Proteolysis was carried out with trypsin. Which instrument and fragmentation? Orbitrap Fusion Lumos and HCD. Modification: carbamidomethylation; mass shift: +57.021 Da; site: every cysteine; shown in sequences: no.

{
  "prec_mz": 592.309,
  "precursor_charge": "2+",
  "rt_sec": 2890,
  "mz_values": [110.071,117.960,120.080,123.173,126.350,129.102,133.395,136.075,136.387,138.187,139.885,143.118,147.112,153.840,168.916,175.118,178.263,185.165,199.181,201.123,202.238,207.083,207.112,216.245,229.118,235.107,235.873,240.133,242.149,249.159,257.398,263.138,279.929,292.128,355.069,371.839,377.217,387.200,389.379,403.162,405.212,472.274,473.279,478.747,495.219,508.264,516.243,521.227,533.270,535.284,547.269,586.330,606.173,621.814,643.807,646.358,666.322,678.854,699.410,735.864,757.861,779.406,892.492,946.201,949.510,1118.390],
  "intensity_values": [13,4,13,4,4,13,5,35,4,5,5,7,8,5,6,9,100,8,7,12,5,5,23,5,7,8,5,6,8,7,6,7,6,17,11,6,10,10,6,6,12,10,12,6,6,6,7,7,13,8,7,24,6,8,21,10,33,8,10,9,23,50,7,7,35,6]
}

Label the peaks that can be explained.
- y(1), 175.118
- y(5), 535.284
- y(6), 666.322
- y(7), 779.406
- y(8), 892.492
- y(9), 949.510
- b(2), 235.107
- b(3), 292.128
- b(4), 405.212
- b(4)-H2O, 387.200
- a(2), 207.112
- a(4), 377.217
- immonium Y, 136.075

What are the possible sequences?
AYGILMATTSR (99%)

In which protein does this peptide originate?
Neurexin-1 (NRXN1, A0A2I3N6C4, Papio anubis), residues 751 to 761.